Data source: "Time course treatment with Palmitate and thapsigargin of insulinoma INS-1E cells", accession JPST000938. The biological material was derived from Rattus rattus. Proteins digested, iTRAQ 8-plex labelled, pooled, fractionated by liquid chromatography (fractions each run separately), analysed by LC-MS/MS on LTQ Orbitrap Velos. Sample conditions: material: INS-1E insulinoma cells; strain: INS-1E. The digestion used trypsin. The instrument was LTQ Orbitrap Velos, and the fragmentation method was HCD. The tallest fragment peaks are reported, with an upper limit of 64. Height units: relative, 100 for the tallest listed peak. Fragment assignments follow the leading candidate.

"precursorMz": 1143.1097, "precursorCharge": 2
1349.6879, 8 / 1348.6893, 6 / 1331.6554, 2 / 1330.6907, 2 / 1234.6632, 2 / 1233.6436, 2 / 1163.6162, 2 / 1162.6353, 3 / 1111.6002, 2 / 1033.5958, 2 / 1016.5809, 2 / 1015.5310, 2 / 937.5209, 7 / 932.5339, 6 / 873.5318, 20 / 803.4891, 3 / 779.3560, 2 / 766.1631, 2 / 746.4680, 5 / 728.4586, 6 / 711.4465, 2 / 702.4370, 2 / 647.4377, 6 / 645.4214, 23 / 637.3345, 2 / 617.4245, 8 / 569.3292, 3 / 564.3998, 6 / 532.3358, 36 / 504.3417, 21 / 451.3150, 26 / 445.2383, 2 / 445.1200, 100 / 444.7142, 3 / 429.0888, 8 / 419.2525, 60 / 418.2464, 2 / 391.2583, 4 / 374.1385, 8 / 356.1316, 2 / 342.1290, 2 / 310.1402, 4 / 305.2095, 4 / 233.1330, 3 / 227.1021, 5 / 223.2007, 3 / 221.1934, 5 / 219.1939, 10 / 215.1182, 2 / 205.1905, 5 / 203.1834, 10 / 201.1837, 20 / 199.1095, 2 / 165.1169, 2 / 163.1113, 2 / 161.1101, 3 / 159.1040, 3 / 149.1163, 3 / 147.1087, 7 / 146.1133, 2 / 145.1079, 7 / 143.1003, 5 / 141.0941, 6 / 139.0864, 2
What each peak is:
m/z 451.3150: y1
m/z 564.3998: y2
m/z 711.4465: y3
m/z 937.5209: y5
m/z 419.2525: b1
m/z 532.3358: b2
m/z 645.4214: b3
m/z 746.4680: b4
m/z 803.4891: b5
m/z 932.5339: b6
m/z 1033.5958: b7
m/z 1162.6353: b8
m/z 1233.6436: b9
m/z 1348.6893: b10
m/z 647.4377: y3-CH4SO
m/z 873.5318: y5-CH4SO
m/z 728.4586: b4-H2O
m/z 1330.6907: b10-H2O
m/z 1331.6554: b10-NH3
m/z 391.2583: a1
m/z 504.3417: a2
m/z 617.4245: a3
m/z 199.1095: internal PE-CO
m/z 227.1021: internal PE
m/z 342.1290: internal DPE
m/z 356.1316: internal PEM(+15.99)-H2O
m/z 374.1385: internal PEM(+15.99)
m/z 305.2095: whole tag
m/z 1234.6632: b9 isotope
m/z 1349.6879: b10 isotope
Leading candidate: (+304.21)-NLLTGETEADPEM(+15.99)IK(+304.21) 0.99
Modifications: an iTRAQ 8-plex tag on the N-terminus, oxidation on M13 and an iTRAQ 8-plex tag on K15 | Matched intensity: 55% | From protein: CLPTM1 regulator of GABA type A receptor forward trafficking (Clptm1, A0ABK0M049) | Protein positions: 230-244 | Precursor neutral mass: 2284.205 Da | Residues whose order the peaks leave open: P11-E12